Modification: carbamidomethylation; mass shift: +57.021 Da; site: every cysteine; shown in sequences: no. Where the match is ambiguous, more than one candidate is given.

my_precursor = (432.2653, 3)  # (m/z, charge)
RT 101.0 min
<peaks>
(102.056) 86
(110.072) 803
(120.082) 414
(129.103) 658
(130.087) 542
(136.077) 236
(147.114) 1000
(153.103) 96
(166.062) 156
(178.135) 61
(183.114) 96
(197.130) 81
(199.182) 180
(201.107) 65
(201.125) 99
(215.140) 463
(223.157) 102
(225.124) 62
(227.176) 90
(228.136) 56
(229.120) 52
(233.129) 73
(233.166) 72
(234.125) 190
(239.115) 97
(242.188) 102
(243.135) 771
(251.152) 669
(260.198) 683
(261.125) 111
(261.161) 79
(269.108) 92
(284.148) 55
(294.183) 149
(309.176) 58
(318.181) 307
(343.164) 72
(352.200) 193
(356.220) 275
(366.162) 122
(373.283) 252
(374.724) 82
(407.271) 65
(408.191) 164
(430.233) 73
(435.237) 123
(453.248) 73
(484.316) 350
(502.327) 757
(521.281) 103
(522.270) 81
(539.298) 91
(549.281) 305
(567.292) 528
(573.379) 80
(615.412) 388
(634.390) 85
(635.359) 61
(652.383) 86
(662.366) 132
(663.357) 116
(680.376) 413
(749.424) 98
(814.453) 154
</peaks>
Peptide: LHTTNLIELLK
Posterior probability: 99%
Mods: none
Calculated mass: 1293.7656 Da
Backbone bonds with an ion: 9 of 10
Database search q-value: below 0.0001
Measured neutral mass: 1293.774 Da
Labelled peaks:
102.06	imm E
110.07	imm H
129.10	y1-18
130.09	y1-17
147.11	y1
199.18	internal-LI-28
215.14	internal-IE-28
223.16	a2
225.12	internal-IE-18
227.18	internal-LI
228.14	internal-NL
239.12	internal-HT
242.19	y2-18
243.14	internal-IE
251.15	b2
260.20	y2
284.15	b5^2+
352.20	b3
356.22	internal-LIE
373.28	y3
430.23	internal-TTNL
435.24	b4-18
453.25	b4
484.32	y4-18
502.33	y4
539.30	a5
549.28	b5-18
567.29	b5
615.41	y5
652.38	a6
662.37	b6-18
680.38	b6

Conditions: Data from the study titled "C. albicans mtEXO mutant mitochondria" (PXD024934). The biological material was derived from Candida albicans. Experimental condition: material: isolated mitochondria; extract: FASP trypsin digest. Protein cleavage by trypsin. Fragment spectra were generated by HCD and measured on LTQ Orbitrap Elite.